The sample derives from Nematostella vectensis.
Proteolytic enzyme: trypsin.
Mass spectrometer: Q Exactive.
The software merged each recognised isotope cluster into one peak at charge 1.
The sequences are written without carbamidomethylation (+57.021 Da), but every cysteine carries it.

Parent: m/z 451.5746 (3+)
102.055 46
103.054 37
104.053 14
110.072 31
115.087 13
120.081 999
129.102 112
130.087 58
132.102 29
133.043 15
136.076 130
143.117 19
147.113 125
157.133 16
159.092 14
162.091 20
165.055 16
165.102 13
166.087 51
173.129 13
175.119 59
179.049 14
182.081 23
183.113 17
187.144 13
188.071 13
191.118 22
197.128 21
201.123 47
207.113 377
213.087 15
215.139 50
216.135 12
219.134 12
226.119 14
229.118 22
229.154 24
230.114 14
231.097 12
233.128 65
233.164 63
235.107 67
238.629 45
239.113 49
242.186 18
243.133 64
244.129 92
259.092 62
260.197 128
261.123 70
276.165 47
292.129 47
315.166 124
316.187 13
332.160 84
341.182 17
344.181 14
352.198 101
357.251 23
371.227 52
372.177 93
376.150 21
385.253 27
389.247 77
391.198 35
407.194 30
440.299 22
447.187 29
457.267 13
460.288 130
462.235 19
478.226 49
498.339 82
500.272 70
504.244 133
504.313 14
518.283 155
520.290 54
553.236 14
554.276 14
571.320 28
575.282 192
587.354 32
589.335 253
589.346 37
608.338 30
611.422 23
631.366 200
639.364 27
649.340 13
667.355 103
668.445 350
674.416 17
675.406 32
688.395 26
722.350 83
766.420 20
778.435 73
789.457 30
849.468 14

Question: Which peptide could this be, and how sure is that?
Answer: KDPYAFLEEIK
Confidence in the match: high, 99%

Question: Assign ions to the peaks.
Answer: 102.055 imm E | 120.081 imm F | 129.102 y1-H2O | 130.087 y1-NH3 | 136.076 imm Y | 147.113 y1 | 162.091 b3-H2O++ | 207.113 int. YA-CO | 213.087 int. DP | 215.139 int. LE-CO | 216.135 a2 | 226.119 b2-H2O | 231.097 int. EE-CO | 233.128 int. PY-CO | 235.107 int. YA | 242.186 y2-H2O | 243.133 int. LE | 244.129 b2 | 259.092 int. EE | 260.197 y2 | 261.123 int. PY | 316.187 y5++ | 332.160 int. PYA | 341.182 b3 | 371.227 y3-H2O | 372.177 int. LEE | 376.150 int. DPY | 447.187 int. DPYA | 500.272 y4-H2O | 504.244 b4 | 518.283 y4 | 575.282 b5 | 631.366 y5 | 722.350 b6 | 778.435 y6 | 849.468 y7